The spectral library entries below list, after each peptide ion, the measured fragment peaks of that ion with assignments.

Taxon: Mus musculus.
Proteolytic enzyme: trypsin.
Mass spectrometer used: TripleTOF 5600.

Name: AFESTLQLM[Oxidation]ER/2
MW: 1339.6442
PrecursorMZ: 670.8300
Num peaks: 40
120.082 100 imm(F)
129.102 19
136.076 27
167.091 19
175.120 23 y1
191.117 84 a2
215.136 27
217.083 20 internal-ES
219.111 88 b2
242.149 31 internal-LQ
249.121 19
300.103 23
304.165 19 y2
430.224 23
451.203 27 y3
500.284 44 y4-CH4SO
545.244 19
564.276 28 y4
586.285 23
610.325 23
628.335 62
628.358 27
675.313 23 y5-NH3
692.329 58 y5
692.359 24
741.417 89
805.425 54 y6
814.372 19
842.456 54
893.499 35
906.467 43 y7
929.468 31
929.489 38
929.513 73
957.467 28
972.506 19
976.470 24 y8-NH3
993.511 81 y8
1058.549 77 y9-CH4SO
1122.532 39 y9
Conf.: 99%